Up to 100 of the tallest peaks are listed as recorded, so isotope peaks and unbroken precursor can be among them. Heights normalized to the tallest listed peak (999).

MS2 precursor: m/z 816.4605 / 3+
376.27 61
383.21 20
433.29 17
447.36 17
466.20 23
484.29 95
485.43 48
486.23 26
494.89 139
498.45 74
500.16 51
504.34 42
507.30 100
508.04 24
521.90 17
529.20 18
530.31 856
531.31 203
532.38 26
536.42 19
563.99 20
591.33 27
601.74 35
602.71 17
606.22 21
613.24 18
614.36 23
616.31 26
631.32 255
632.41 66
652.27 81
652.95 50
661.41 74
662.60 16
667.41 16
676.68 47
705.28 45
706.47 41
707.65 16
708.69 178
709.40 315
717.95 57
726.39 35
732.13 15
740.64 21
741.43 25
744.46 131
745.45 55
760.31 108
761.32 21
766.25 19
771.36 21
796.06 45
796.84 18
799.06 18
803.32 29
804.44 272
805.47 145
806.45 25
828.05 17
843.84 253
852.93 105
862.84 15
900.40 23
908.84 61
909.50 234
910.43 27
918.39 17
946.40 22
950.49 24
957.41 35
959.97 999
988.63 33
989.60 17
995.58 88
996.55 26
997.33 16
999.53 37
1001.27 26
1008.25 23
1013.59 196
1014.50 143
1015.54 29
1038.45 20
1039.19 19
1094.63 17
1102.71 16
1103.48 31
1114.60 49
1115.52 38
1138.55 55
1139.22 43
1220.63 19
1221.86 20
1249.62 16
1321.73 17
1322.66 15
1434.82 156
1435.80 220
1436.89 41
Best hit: (+229.16)-N(+0.98)GFGVVPSTMTLPTALTPGK(+229.16)
Reliability: 0.95
Modifications: a TMT 6/10/11-plex tag on the N-terminus, deamidation on N1 and a TMT 6/10/11-plex tag on K20 | Formula: C105[13C]8H185N23[15N]2O32S | Calculated mass: 2446.3547 Da | Matched intensity: 57% | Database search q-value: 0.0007 | Source protein: Adaptor protein complex 1/2 (AP-1/2) (PAPYR_2423, A0ABQ8UQC8) | Residues: 748-767 | Organism: Paratrimastix pyriformis | Observed mass: 2446.360 Da | Order not fixed by the main ion series: N1-G4, P7-S8, T9-M10, P13-A15, P18-G19
Assigned peaks: [(376.27, "y1"), (530.31, "y3"), (631.32, "y4"), (744.46, "y5"), (1013.59, "y8"), (507.30, "y8 2+"), (606.22, "b4"), (705.28, "b5"), (804.44, "b6"), (988.63, "b8"), (494.89, "b8 2+"), (1220.63, "b10"), (661.41, "b11 2+"), (1434.82, "b12"), (717.95, "b12 2+"), (852.93, "b15 2+"), (959.97, "b17 2+"), (995.58, "y8-H2O"), (652.27, "b11-H2O 2+"), (531.31, "y3 13C"), (632.41, "y4 13C"), (745.45, "y5 13C"), (805.47, "b6 13C"), (989.60, "b8 13C"), (1014.50, "y8 13C")]

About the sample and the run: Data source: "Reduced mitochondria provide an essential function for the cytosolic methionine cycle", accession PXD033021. Taxonomy: Paratrimastix pyriformis. The sample: material: cells; tmt channels: differential centrifugation subcellular fractions (LOPIT). The protease used was trypsin. The instrument in this experiment was Orbitrap Fusion; ions were fragmented by CID. MS2 resolution: low (0.5 m/z tolerance).